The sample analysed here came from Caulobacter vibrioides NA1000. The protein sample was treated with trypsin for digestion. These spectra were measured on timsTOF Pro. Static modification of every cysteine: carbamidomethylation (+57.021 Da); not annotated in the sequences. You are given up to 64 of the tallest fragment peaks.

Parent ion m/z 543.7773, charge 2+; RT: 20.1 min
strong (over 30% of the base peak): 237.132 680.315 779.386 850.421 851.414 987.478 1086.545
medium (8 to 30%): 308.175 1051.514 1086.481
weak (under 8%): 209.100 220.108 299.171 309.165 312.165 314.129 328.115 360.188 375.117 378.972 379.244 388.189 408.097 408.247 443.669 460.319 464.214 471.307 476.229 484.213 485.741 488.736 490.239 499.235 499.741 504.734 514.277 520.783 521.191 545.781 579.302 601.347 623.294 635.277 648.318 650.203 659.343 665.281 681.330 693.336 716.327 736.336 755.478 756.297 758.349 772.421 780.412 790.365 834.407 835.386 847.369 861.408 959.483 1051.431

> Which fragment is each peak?
623.294,y5
680.315,y6
779.386,y7
850.421,y8
987.478,y9
237.132,b2
312.165,y3-NH3
1086.545,precursor

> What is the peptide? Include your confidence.
* VHAVGMYGPR (prob. 99%)

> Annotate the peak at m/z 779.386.
Identity of m/z 779.386: y7 - the last 7 residues (VGMYGPR), charge 1+.

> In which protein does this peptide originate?
5-aminolevulinate synthase (CCNA_01417, A0A0H3C6H4), residues 216 to 225.